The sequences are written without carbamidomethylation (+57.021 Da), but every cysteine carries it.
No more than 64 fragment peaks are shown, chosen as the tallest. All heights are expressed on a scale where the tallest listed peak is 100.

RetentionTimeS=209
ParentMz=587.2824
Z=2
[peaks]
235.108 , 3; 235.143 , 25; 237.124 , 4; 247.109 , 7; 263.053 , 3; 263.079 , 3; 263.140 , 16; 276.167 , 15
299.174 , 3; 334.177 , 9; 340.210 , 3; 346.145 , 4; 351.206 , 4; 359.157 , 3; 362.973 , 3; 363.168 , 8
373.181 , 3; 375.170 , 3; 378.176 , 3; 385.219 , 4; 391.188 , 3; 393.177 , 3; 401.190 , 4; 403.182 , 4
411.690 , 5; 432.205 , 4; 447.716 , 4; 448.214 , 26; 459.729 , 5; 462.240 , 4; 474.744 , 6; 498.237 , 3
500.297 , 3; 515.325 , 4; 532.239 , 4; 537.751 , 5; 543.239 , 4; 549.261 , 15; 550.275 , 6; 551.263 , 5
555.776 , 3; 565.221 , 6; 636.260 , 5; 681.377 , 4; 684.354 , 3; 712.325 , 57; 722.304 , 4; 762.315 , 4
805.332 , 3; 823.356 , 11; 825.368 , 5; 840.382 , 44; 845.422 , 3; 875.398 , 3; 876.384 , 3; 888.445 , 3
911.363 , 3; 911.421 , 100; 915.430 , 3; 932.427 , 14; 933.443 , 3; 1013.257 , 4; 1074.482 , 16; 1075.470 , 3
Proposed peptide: VYAQYTGDTR, probability 0.99
PTMs: none
Molecular formula: C51H76N14O18
Calculated monoisotopic mass: 1172.5462 Da
Matched intensity: 68%
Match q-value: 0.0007
Protein match: Endoglucanase A (celA, A3DC29)
Protein positions: 223-232
Precursor neutral mass: 1172.550 Da
Fragment matches: 235.108 is int. YA; 235.143 is a(2); 263.140 is b(2); 276.167 is y(2); 334.177 is b(3); 363.168 is int. YAQ; 373.181 is y(3)-H2O; 391.188 is y(3); 393.177 is int. QYT; 411.690 is y(7)-H2O^2; 448.214 is y(4); 462.240 is b(4); 532.239 is y(5)-NH3; 537.751 is y(9)^2; 549.261 is y(5); 712.325 is y(6); 823.356 is y(7)-NH3; 840.382 is y(7); 911.421 is y(8); 1074.482 is y(9)

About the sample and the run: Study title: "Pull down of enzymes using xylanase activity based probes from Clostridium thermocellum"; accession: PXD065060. Biological source: Acetivibrio thermocellus DSM 2360. Conditions of this sample: strain: DSM 2360; material: secretome; medium: MTC medium with cellobiose. The protease used was trypsin. MS used: timsTOF HT.